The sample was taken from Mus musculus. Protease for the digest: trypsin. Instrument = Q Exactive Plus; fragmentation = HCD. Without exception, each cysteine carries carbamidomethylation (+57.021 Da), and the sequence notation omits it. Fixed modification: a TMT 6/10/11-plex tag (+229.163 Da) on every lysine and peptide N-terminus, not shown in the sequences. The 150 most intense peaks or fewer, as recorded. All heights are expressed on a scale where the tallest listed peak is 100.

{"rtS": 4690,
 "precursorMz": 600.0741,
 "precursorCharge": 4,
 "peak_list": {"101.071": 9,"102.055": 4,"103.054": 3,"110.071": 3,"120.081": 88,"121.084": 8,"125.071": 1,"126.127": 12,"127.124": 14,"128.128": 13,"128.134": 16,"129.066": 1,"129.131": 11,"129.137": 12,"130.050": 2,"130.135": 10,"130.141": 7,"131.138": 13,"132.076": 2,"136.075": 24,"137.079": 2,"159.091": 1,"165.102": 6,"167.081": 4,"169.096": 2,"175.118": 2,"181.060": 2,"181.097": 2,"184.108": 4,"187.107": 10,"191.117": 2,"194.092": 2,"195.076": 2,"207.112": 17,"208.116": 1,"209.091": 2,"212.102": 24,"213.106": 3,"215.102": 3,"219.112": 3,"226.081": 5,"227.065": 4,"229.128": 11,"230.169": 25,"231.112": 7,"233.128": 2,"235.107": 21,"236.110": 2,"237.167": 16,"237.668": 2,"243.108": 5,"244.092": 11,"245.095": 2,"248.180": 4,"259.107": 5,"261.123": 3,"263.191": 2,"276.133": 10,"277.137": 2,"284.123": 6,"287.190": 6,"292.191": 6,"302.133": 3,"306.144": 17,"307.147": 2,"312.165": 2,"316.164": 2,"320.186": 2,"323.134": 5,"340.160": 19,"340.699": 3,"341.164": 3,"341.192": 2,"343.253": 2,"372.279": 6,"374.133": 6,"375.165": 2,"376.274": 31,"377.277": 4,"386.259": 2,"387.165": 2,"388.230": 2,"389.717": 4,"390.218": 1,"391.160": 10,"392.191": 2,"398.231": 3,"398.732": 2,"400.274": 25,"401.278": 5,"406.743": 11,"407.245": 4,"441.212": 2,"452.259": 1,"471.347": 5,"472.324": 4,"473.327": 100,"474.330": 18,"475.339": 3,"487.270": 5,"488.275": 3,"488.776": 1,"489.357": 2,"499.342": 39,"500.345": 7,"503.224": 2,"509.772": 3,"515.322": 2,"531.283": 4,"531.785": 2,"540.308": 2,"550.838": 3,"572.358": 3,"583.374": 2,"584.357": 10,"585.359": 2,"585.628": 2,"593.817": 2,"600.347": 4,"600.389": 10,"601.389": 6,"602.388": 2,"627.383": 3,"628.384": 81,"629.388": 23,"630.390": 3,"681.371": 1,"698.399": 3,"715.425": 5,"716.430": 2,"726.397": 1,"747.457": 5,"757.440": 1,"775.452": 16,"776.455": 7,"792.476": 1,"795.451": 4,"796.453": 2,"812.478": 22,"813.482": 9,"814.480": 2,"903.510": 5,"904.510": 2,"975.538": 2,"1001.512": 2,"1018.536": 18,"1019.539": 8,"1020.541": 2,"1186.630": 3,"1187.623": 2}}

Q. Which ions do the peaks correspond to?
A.
376.274	y1+ +K
473.327	y2+ +P
237.167	y2++
715.425	y4+ +NQ
812.478	y5+ +P
406.743	y5++
975.538	y6+ +Y
287.190	b1+ +G
400.274	b2+ +L
499.342	b3+ +V
628.384	b4+ +E
775.452	b5+ +F
903.510	b6+ +Q
1018.536	b7+ +D
583.374	y3-H2O+
584.357	y3-NH3+
698.399	y4-NH3+
795.451	y5-NH3+
398.231	y5-NH3++
681.371	y10-H2O++
757.440	b5-H2O+
1001.512	b7-NH3+
1186.630	b9-H2O+
372.279	a2+
471.347	a3+
600.389	a4+
747.457	a5+
169.096	int(VS-H2O)
184.108	int(PN-CO)
187.107	int(VS)
191.117	int(FA-CO)
207.112	int(SF-CO)
212.102	int(PN)
215.102	int(DV)
219.112	int(FA)
233.128	int(YP-CO)
235.107	int(SF)
243.108	int(NQ)
244.092	int(QD)
261.123	int(YP)
276.133	int(FQ)
284.123	int(DVS-H2O)
302.133	int(DVS)
306.144	int(SFA)
340.160	int(PNQ)
375.165	int(YPN)
391.160	int(FQD)
503.224	int(YPNQ)
101.071	imm. Q
102.055	imm. E
120.081	imm. F
136.075	imm. Y
230.169	intact tag
126.127	tag reporter
127.124	tag reporter
128.128	tag reporter
128.134	tag reporter
129.131	tag reporter
129.137	tag reporter
130.135	tag reporter
130.141	tag reporter
131.138	tag reporter
121.084	imm. F 13C
137.079	imm. Y 13C
208.116	int(SF-CO) 13C
213.106	int(PN) 13C
236.110	int(SF) 13C
237.668	y2++ 13C
245.095	int(QD) 13C
277.137	int(FQ) 13C
307.147	int(SFA) 13C
341.164	int(PNQ) 13C
377.277	y1+ 13C
398.732	y5-NH3++ 13C
401.278	b2+ 13C
407.245	y5++ 13C
474.330	y2+ 13C
500.345	b3+ 13C
585.359	y3-NH3+ 13C
601.389	a4+ 13C
602.388	a4+ 13C2
629.388	b4+ 13C
630.390	b4+ 13C2
716.430	y4+ 13C
776.455	b5+ 13C
796.453	y5-NH3+ 13C
813.482	y5+ 13C
814.480	y5+ 13C2
904.510	b6+ 13C
1019.539	b7+ 13C
1020.541	b7+ 13C2

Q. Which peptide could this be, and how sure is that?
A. GLVEFQDVSFAYPNQPK
Match confidence: confident, 99%
Other candidates: none in contention

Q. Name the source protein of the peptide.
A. Antigen peptide transporter 1 (Tap1, P21958), residues 477 to 493.

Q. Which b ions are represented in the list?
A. b1, b2, b3, b4, b5, b6 and b7.

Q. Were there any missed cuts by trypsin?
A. None.

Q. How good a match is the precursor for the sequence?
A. Calculated m/z: 600.0768; error: -4.5 ppm.